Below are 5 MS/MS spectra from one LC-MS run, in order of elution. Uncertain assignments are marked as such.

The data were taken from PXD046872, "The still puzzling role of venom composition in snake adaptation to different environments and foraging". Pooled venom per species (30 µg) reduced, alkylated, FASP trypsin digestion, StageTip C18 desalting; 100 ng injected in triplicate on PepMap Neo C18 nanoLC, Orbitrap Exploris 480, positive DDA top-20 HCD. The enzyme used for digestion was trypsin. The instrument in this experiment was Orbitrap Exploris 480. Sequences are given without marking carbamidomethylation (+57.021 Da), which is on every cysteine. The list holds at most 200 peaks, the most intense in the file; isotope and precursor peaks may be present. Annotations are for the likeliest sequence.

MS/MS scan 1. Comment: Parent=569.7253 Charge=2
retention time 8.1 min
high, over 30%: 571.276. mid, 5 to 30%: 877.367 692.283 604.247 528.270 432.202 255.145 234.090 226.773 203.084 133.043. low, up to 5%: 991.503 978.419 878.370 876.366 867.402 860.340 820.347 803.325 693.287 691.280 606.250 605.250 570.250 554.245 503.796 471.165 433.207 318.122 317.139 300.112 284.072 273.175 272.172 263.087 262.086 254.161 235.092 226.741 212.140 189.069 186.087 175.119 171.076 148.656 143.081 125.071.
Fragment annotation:
133.043  a1
175.119  y1
234.090  a2
235.092  a2+i
254.161  y2-H2O
255.145  y2-NH3
262.086  b2
263.087  b2+i
272.172  y2
273.175  y2+i
432.202  y3
433.207  y3+i
604.247  y5
605.250  y5+i
606.250  y5+2i
691.280  y6
692.283  y6+i
693.287  y6+2i
876.366  y8
877.367  y8+i
878.370  y8+2i
Top hit: CTGQSGDCPR picked at isotope +1
Assignment confidence: 0.99
Modifications: only the fixed ones
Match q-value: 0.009
Residues the ladder does not order: C1-T2, G3-Q4, G6-D7

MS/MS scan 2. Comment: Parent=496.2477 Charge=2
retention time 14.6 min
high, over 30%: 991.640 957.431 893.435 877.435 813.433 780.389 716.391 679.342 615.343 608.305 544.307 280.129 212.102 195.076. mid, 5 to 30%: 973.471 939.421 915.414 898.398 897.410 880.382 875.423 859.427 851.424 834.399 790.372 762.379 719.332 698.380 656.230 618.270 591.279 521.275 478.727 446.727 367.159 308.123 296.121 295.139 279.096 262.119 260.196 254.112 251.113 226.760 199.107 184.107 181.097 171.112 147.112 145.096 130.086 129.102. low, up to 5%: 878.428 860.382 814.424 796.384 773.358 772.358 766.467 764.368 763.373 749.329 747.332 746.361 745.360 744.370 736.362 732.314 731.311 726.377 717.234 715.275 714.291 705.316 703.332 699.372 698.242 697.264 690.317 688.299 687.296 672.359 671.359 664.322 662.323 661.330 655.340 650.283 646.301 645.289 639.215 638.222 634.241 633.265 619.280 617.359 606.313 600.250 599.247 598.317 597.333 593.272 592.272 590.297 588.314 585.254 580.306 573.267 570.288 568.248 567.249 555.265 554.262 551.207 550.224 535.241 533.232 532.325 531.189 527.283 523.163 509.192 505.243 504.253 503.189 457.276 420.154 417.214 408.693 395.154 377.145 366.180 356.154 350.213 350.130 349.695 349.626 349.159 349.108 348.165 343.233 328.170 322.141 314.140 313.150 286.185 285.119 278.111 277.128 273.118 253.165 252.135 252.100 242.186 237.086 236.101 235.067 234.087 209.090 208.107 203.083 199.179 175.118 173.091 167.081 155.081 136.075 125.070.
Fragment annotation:
129.102  y1-H2O
130.086  y1-NH3
145.096  int. TA-CO
147.112  y1
155.081  int. TA-H2O
171.112  int. PT-CO
173.091  int. TA
181.097  int. PT-H2O
184.107  a2
195.076  b2-NH3
199.107  int. PT
212.102  b2
242.186  y2-H2O
260.196  y2
273.118  int. ASN
295.139  b3-H2O
296.121  b3-NH3
313.150  b3
343.233  y3-CH4SO
367.159  b4-NH3
420.154  int. ASNM(ox)
457.276  y4-CH4SO
521.275  y4
544.307  y5-CH4SO
567.249  b6-H2O
568.248  b6-H2O+i
585.254  b6
590.297  y5-H2O
591.279  y5-NH3
608.305  y5
615.343  y6-CH4SO
661.330  y6-H2O
679.342  y6
714.291  b7-H2O
715.275  b7-NH3
716.391  y7-CH4SO
762.379  y7-H2O
780.389  y7
859.427  y8-H2O
877.435  y8
Top hit: NPTASNM(ox)LK
Assignment confidence: 0.99
Modifications: oxidation on M7
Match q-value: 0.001
Protein: BATXCRISP1 (A0A1L8D673)
Residues the ladder does not order: none

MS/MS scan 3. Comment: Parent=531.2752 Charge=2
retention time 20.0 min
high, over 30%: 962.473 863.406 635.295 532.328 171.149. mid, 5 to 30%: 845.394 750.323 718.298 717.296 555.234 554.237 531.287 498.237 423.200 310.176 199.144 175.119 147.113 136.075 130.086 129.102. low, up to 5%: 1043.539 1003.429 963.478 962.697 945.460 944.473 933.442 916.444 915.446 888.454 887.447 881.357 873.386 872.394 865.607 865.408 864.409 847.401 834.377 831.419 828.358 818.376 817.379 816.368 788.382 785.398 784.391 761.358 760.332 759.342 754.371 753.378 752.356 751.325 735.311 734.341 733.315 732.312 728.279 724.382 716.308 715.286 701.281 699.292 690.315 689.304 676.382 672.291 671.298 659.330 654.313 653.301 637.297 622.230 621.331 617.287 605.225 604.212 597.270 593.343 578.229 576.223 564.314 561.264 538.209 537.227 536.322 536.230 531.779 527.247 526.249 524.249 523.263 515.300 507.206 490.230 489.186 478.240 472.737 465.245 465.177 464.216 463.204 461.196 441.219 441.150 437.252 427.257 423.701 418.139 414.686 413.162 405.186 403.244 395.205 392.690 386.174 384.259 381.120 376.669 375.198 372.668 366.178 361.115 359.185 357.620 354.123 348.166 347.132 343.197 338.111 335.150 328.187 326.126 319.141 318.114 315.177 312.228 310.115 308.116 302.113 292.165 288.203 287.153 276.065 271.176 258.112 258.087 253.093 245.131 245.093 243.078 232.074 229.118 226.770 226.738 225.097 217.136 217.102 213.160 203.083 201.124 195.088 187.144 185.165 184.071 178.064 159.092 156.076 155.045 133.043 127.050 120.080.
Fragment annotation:
129.102  y1-H2O
130.086  y1-NH3
136.075  immonium Y
147.113  y1
171.149  a2
185.165  int. VL-CO
195.088  int. HG
199.144  b2
201.124  int. LD-CO
213.160  int. VL
225.097  int. DH-CO
229.118  int. LD
253.093  int. DH
292.165  y2-H2O
310.115  int. DHG
310.176  y2
312.228  b3
326.126  int. HGM
328.187  int. VLD
366.178  int. LDH
423.200  y7-H2O^2
423.701  y7-H2O^2+i
427.257  b4
441.219  y3
465.245  int. VLDH
472.737  y8-H2O^2
498.237  y4
536.322  a5
564.314  b5
593.343  a6
621.331  b6
635.295  y5
732.312  y6-H2O
733.315  y6-H2O+i
750.323  y6
751.325  y6+i
845.394  y7-H2O
863.406  y7
864.409  y7+i
887.447  a8
888.454  a8+i
915.446  b8
916.444  b8+i
944.473  y8-H2O
962.473  y8
963.478  y8+i
Top hit: VVLDHGMYK
Assignment confidence: 0.99
Modifications: none
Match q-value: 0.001
Residues the ladder does not order: none

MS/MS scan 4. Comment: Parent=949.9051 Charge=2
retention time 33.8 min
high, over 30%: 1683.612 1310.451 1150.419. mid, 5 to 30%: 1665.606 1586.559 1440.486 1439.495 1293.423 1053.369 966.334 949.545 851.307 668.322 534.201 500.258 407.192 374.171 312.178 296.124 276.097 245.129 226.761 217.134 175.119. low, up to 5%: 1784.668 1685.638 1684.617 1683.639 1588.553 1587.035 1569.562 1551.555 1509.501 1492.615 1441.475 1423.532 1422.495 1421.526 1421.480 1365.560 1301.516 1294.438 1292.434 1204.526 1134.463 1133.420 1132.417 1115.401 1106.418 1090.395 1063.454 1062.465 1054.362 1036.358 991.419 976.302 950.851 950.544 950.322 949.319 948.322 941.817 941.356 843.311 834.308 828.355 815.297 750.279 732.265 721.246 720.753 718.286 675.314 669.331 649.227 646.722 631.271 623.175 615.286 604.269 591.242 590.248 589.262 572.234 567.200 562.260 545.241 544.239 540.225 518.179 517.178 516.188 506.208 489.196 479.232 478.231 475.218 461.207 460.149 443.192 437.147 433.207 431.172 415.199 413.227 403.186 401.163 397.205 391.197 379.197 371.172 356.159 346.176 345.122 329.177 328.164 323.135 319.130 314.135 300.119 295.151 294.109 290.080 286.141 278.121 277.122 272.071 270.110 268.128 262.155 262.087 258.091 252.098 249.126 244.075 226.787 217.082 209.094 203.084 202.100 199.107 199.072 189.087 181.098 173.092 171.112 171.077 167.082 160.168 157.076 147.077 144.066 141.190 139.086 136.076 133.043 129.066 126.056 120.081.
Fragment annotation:
133.043  immonium C(cam)
136.076  immonium Y
276.097  b2-H2O
294.109  b2
379.197  a3
397.205  y3
407.192  b3
478.231  b4
479.232  b4+i
668.322  y6
669.331  y6+i
828.355  y7
991.419  y8
1062.465  y9
1204.526  y11
1492.615  y14
Top hit: (carb)-SYLAGCAAAYCPSSSYK
Assignment confidence: 0.40

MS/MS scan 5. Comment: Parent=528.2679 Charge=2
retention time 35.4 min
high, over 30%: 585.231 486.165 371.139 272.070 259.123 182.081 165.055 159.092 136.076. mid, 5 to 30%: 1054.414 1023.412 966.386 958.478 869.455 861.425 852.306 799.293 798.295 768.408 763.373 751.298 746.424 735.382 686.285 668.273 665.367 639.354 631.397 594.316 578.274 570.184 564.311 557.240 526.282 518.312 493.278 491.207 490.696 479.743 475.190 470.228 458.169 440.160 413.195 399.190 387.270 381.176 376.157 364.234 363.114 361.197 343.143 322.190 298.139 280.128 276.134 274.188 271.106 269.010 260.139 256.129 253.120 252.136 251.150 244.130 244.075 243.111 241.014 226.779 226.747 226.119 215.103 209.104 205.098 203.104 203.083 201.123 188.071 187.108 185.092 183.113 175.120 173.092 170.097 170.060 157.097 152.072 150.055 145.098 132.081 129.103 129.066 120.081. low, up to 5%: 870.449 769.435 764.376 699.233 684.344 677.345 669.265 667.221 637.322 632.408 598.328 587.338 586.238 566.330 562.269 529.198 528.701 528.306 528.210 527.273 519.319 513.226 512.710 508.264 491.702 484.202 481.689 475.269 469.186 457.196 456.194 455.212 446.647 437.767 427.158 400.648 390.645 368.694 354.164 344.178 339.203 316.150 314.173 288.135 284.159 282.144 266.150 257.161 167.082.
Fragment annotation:
159.092  immonium W
205.098  y1
260.139  a2
276.134  y2
288.135  b2
413.195  y3
526.282  y4
768.408  y6
869.455  y7
Top hit: WTEIIHAW
Assignment confidence: 0.90
Modifications: none
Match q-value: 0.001
Protein: BATXCRISP1 (A0A1L8D673)
Residues the ladder does not order: E3-I4